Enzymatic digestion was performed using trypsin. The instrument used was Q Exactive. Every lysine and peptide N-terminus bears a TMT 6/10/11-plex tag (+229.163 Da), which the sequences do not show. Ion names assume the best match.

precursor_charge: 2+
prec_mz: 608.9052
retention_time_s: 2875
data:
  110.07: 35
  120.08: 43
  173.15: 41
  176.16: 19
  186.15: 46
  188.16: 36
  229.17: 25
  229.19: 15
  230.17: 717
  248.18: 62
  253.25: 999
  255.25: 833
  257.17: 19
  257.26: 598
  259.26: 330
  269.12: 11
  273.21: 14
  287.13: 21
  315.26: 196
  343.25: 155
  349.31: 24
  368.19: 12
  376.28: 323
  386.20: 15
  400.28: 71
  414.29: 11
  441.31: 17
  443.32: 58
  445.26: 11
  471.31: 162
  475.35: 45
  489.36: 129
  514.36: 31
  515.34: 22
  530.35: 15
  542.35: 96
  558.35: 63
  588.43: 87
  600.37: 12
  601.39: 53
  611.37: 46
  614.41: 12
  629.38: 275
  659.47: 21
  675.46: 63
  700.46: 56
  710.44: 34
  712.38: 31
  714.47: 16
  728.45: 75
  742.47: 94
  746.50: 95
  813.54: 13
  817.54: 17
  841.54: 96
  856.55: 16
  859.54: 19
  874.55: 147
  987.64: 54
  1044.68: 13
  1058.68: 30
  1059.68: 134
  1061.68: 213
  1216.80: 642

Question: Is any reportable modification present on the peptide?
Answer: No modification to report.

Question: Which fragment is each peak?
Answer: 376.28 y1+, 489.36 y2+, 588.43 y3+, 675.46 y4+, 746.50 y5+, 817.54 y6+, 874.55 y7+, 343.25 b1+, 400.28 b2+, 471.31 b3+, 542.35 b4+, 629.38 b5+, 728.45 b6+, 841.54 b7+, 856.55 y7-H2O+, 611.37 b5-H2O+, 710.44 b6-H2O+, 315.26 a1+, 443.32 a3+, 514.36 a4+, 601.39 a5+, 700.46 a6+, 813.54 a7+, 1216.80 precursor+, 287.13 internal GAAS, 230.17 tag ion

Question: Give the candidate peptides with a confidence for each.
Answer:
1. IGAASVIK	confident

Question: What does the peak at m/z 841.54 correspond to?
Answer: The peak at m/z 841.54 belongs to b7+, i.e. the first 7 residues (IGAASVI), charge 1+.

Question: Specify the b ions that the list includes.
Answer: b1, b2, b3, b4, b5, b6 and b7.